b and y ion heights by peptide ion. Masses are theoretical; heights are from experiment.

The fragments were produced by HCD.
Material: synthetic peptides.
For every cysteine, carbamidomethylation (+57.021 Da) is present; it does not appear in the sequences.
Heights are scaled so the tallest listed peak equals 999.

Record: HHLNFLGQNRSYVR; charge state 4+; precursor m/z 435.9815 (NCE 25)
138.07 | 1 b2^2
175.12 | 21 y1
194.61 | 2 b3^2
251.63 | 86 b4^2
274.19 | 3 y2
275.13 | 60 b2
325.16 | 45 b5^2
327.17 | 3 y8^3
340.70 | 2 y5^2
364.87 | 11 y9^3
381.71 | 5 b6^2
388.21 | 20 b3
397.72 | 20 y6^2
410.22 | 2 b7^2
413.89 | 6 y10^3
435.56 | 76 b11^3
437.25 | 3 y3
451.91 | 1 y11^3
461.75 | 34 y7^2
490.26 | 999 y8^2
502.25 | 115 b4
524.28 | 8 y4
535.29 | 3 y13^3
546.80 | 286 y9^2
620.33 | 107 y10^2
649.32 | 151 b5
677.35 | 15 y11^2
734.37 | 1 b12^2
762.40 | 2 b6
794.43 | 1 y6
819.43 | 1 b7

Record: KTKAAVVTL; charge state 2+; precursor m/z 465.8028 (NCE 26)
132.10 | 183 y1
230.15 | 22 b2
233.15 | 999 y2
300.20 | 33 b6^2
332.22 | 53 y3
349.73 | 107 b7^2
358.24 | 27 b3
400.26 | 292 b8^2
429.28 | 19 b4
431.29 | 6 y4
500.32 | 63 b5
502.32 | 3 y5
573.36 | 4 y6
599.39 | 248 b6
698.46 | 719 b7
701.46 | 90 y7
799.50 | 160 b8
802.50 | 61 y8

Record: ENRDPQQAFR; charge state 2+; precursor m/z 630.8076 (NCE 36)
175.12 | 225 y1
244.09 | 18 b2
322.19 | 25 y2
370.67 | 24 b6^2
373.70 | 36 y6^2
393.22 | 76 y3
400.19 | 66 b3
515.22 | 517 b4
521.28 | 34 y4
566.29 | 335 y9^2
740.33 | 32 b6
746.39 | 999 y6
861.42 | 113 y7
868.39 | 31 b7
939.43 | 75 b8
1086.50 | 55 b9